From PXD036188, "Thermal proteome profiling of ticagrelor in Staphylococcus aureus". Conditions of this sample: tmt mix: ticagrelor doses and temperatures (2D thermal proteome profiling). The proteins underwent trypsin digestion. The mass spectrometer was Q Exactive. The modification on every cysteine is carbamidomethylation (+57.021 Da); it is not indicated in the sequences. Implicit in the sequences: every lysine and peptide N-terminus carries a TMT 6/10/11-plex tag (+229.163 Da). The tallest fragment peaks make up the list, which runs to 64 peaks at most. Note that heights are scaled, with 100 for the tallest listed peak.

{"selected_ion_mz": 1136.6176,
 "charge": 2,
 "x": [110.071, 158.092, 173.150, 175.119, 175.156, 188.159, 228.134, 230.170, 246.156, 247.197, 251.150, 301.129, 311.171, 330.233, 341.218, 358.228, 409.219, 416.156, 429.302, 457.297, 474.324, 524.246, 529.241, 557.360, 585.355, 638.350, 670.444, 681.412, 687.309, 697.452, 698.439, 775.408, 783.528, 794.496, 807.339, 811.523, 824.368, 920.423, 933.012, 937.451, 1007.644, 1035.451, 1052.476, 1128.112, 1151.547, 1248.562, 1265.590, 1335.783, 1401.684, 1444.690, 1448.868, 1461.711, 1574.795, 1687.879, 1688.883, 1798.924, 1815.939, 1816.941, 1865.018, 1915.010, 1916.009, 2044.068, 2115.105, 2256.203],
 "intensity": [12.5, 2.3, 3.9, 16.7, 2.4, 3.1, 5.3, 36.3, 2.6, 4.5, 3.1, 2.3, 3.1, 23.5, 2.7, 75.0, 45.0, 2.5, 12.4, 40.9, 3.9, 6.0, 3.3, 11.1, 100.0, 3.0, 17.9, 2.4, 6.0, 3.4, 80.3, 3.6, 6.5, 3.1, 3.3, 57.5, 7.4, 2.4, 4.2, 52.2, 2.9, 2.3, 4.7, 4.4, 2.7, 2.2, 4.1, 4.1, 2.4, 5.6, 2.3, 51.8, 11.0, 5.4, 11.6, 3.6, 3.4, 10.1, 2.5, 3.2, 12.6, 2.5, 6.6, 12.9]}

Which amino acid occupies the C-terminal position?
Residue: arginine (R).

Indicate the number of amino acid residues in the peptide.
Peptide length = 17 residues.

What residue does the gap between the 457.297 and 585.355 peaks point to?
The gap amounts to 128.058; the matching residue is glutamine (Q) at residue mass 128.059.

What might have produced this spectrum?
QVQIIPVNVDLHYDYAR
Confidence: secure

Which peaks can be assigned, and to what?
175.119 (y1); 246.156 (y2); 409.219 (y3); 524.246 (y4); 687.309 (y5); 824.368 (y6); 937.451 (y7); 1052.476 (y8); 1151.547 (y9); 1265.590 (y10); 1461.711 (y12); 1574.795 (y13); 1687.879 (y14); 1815.939 (y15); 1915.010 (y16); 358.228 (b1); 457.297 (b2); 585.355 (b3); 698.439 (b4); 811.523 (b5); 1007.644 (b7); 1335.783 (b10); 1448.868 (b11); 158.092 (y1-NH3); 807.339 (y6-NH3); 920.423 (y7-NH3); 1035.451 (y8-NH3); 1248.562 (y10-NH3); 1444.690 (y12-NH3); 1798.924 (y15-NH3); 681.412 (b4-NH3); 794.496 (b5-NH3); 330.233 (a1); 429.302 (a2); 557.360 (a3); 670.444 (a4); 783.528 (a5); 1128.112 (precursor-NH3++); 228.134 (int(VQ)); 251.150 (int(LH)); 301.129 (int(HY)); 311.171 (int(PVN)); 341.218 (int(VQI)); 416.156 (int(HYD)); 529.241 (int(DLHY)); 638.350 (int(PVNVDL)); 110.071 (imm H); 230.170 (whole tag)

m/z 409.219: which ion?
What appears at m/z 409.219 is y3, namely the last 3 residues (YAR), charge 1+.

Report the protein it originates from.
Threonine--tRNA ligase (thrS, P67584), residues 547 to 563.